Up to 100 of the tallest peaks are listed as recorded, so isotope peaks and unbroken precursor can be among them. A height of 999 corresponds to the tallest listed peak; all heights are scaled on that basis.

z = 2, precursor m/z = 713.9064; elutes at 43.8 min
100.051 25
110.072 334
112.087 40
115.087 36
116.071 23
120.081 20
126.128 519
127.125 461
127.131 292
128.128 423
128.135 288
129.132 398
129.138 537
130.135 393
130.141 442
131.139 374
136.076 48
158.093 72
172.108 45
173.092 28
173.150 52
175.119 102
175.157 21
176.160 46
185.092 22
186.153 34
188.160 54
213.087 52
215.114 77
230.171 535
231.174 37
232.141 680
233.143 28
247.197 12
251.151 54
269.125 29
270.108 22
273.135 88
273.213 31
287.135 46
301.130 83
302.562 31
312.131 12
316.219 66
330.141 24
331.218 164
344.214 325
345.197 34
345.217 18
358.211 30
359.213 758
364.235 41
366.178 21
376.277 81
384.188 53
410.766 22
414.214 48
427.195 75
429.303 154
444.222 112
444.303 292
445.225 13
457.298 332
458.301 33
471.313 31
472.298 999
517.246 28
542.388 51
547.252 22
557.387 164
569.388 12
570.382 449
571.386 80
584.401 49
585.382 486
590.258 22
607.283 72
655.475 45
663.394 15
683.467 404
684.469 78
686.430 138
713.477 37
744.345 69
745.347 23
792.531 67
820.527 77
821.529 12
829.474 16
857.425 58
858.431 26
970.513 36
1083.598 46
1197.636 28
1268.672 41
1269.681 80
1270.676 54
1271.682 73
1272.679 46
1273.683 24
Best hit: (+229.16)-NLLLHYPDGR
Conf.: 99%
Modified residues: a TMT 6/10/11-plex tag on the N-terminus; Elemental formula: C62[13C]4H104N17[15N]O17; Error: +3.6 ppm; Matched intensity: 68%; Backbone bonds with an ion: 8 of 9; Order taken from the database: P7-D8
Fragment assignments:
110.072 immonium H
112.087 immonium R-NH3
126.128 tag reporter
127.125 tag reporter
127.131 tag reporter
128.128 tag reporter
128.135 tag reporter
129.132 tag reporter
129.138 tag reporter
130.135 tag reporter
130.141 tag reporter
131.139 tag reporter
136.076 immonium Y
158.093 y1-NH3+
175.119 y1+
185.092 PD-CO internal
213.087 PD internal
215.114 y2-NH3+
230.171 whole tag
231.174 whole tag isotope
232.141 y2+
233.143 y2+ isotope
251.151 LH internal
270.108 PDG internal
273.135 HY-CO internal
301.130 HY internal
316.219 a1+
330.141 y3-NH3+
344.214 b1+
345.217 b1+ isotope
364.235 LLH internal
410.766 b5++
414.214 LHY internal
427.195 y4-NH3+
429.303 a2+
444.222 y4+
445.225 y4+ isotope
457.298 b2+
458.301 b2+ isotope
542.388 a3+
570.382 b3+
571.386 b3+ isotope
590.258 y5-NH3+
607.283 y5+
655.475 a4+
683.467 b4+
684.469 b4+ isotope
744.345 y6+
745.347 y6+ isotope
792.531 a5+
820.527 b5+
821.529 b5+ isotope
857.425 y7+
858.431 y7+ isotope
970.513 y8+
1083.598 y9+

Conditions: The biological material was derived from Mus musculus. Experimental condition: material: skeletal muscle. enzyme=trypsin. Data were collected on Q Exactive HF.